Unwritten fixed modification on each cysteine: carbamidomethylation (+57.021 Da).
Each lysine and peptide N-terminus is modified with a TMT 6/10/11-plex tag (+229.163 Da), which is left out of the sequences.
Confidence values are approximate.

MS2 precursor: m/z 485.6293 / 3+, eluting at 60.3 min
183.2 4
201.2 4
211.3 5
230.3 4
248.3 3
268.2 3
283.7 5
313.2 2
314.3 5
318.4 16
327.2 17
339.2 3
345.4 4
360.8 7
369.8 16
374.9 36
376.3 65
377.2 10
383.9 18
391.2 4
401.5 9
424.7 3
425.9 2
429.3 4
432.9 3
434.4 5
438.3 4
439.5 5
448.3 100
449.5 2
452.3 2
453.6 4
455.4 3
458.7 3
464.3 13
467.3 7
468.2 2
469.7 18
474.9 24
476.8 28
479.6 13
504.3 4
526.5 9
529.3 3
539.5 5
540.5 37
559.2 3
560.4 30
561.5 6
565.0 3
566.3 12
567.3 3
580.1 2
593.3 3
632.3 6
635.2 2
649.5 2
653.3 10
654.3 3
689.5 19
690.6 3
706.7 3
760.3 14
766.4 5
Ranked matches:
#1 HAQSLEALK [99%]
Molecular formula: C59[13C]8H113N15[15N]2O18
Calculated mass: 1453.8659 Da
Measured neutral mass: 1453.866 Da
Order not fixed by the main ion series: H1-A2, A7-L8
Identified fragments:
183.2 4 ?
201.2 4 ?
211.3 5 ?
230.3 4 ?
248.3 3 ?
268.2 3 ?
283.7 5 ?
313.2 2 ?
314.3 5 ?
318.4 16 b(4)-H2O++
327.2 17 b(4)++
339.2 3 ?
345.4 4 y(4)++
360.8 7 ?
369.8 16 ?
374.9 36 b(5)-H2O++
376.3 65 y(1)
377.2 10 y(1) M+1
383.9 18 b(5)++
391.2 4 ?
401.5 9 ?
424.7 3 ?
425.9 2 ?
429.3 4 ?
432.9 3 ?
434.4 5 ?
438.3 4 b(2)
439.5 5 ?
448.3 100 b(6)++
449.5 2 ?
452.3 2 ?
453.6 4 ?
455.4 3 ?
458.7 3 ?
464.3 13 ?
467.3 7 ?
468.2 2 ?
469.7 18 ?
474.9 24 b(7)-H2O++
476.8 28 ?
479.6 13 ?
504.3 4 ?
526.5 9 ?
529.3 3 ?
539.5 5 ?
540.5 37 b(8)++
559.2 3 ?
560.4 30 y(3)
561.5 6 y(3) M+1
565.0 3 ?
566.3 12 b(3)
567.3 3 b(3) M+1
580.1 2 ?
593.3 3 ?
632.3 6 ?
635.2 2 ?
649.5 2 ?
653.3 10 b(4)
654.3 3 b(4) M+1
689.5 19 y(4)
690.6 3 y(4) M+1
706.7 3 ?
760.3 14 ?
766.4 5 b(5)

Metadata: Taxonomy: Paratrimastix pyriformis. Sample details: material: cells; tmt channels: differential centrifugation subcellular fractions (LOPIT). Digestion protease: trypsin. Fragment spectra were generated by CID and measured on Orbitrap Fusion. Fragments were measured at unit resolution, so match them within 0.5 m/z.